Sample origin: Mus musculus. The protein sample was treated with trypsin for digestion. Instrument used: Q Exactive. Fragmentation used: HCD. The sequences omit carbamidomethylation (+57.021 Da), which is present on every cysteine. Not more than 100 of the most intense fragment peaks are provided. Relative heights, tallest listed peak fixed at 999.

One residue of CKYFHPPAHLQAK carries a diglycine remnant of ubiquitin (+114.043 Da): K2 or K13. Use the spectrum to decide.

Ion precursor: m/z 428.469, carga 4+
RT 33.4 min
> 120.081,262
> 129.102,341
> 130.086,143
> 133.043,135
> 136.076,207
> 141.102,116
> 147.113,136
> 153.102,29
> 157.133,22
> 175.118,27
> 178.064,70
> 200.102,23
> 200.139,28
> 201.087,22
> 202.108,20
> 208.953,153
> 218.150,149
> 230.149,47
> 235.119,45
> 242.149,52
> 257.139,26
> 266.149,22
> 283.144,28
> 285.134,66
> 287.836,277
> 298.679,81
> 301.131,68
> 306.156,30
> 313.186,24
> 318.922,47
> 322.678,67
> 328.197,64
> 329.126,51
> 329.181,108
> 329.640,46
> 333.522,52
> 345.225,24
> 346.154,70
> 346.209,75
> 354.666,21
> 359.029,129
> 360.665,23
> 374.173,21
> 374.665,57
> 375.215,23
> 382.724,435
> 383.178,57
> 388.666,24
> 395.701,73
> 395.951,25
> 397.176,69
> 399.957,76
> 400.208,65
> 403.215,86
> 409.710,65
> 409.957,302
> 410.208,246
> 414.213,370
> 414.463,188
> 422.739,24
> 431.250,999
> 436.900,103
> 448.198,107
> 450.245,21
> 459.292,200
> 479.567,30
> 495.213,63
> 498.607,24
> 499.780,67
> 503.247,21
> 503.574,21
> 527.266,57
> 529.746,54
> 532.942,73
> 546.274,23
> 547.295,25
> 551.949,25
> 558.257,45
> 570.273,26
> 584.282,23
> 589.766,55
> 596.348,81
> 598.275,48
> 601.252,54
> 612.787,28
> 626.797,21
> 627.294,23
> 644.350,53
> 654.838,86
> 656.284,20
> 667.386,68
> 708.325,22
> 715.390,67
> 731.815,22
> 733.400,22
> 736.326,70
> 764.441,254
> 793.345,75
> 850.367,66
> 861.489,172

Site assignment: K2 (CK(+114.04)YFHPPAHLQAK). ion(s): y8+++ at 287.836, y7++ at 382.724 and y8++ at 431.250 | fits: K2 | does not fit: K13.

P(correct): 99%
Peaks accounted for:
431.250 y8++
382.724 y7++
129.102 y1-H2O
287.836 y8+++
120.081 immonium F
764.441 y7
136.076 immonium Y
459.292 y4
861.489 y8
218.150 y2
130.086 y1-NH3
147.113 y1
133.043 a1
329.181 y3-NH3
448.198 YFH internal
436.900 y11+++
596.348 y5
298.679 y5++
346.209 y3
667.386 y6
499.780 y9++
850.367 b5
285.134 FH internal
328.197 y3-H2O
644.350 PPAHLQ internal
242.149 LQ internal
333.522 y9+++
230.149 y4++
235.119 HP internal
558.257 b8++
306.156 PAH internal
200.139 y2-H2O
257.139 FH-CO internal
547.295 PAHLQ internal
313.186 LQA internal
422.739 y8-NH3++
200.102 QA internal
266.149 PPA internal
450.245 AHLQ internal